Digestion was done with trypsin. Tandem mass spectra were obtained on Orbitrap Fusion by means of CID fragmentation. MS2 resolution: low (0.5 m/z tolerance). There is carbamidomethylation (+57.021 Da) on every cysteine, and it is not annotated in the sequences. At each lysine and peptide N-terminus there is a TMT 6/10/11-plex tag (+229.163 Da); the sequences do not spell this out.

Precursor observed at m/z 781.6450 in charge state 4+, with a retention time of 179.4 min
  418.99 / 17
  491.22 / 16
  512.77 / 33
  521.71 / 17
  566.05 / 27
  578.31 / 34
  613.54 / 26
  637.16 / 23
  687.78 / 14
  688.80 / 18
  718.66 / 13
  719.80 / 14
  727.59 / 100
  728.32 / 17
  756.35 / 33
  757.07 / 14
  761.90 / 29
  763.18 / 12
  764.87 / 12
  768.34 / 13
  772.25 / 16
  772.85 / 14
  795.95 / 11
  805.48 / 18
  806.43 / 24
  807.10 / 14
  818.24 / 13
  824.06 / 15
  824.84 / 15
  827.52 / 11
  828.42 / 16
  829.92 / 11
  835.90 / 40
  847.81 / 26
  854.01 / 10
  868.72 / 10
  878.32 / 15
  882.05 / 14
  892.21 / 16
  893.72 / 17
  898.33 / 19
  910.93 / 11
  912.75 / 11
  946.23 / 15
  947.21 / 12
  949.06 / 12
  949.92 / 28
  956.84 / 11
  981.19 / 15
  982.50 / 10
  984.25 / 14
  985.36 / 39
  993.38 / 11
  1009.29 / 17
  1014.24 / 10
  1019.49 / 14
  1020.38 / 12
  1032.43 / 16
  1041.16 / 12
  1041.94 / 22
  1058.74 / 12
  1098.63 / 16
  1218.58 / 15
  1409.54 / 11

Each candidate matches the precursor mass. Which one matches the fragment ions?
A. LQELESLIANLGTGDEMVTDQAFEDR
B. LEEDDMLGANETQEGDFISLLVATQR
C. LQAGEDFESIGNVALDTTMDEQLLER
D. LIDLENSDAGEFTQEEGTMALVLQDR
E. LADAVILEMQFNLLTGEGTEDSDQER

Answer: A
Matching b and y ions: 14 for A, 1 for B, 2 for C, 3 for D and 2 for E.

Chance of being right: 90%
Peak labels: 835.90 y15²⁺, 985.36 y18²⁺, 578.31 b8²⁺, 566.05 y4, 806.43 b13²⁺, 637.16 y5, 418.99 y3, 728.32 y12²⁺, 892.21 y16²⁺ or b15²⁺, 491.22 y8²⁺, 981.19 y8, 757.07 y13²⁺, 956.84 b16²⁺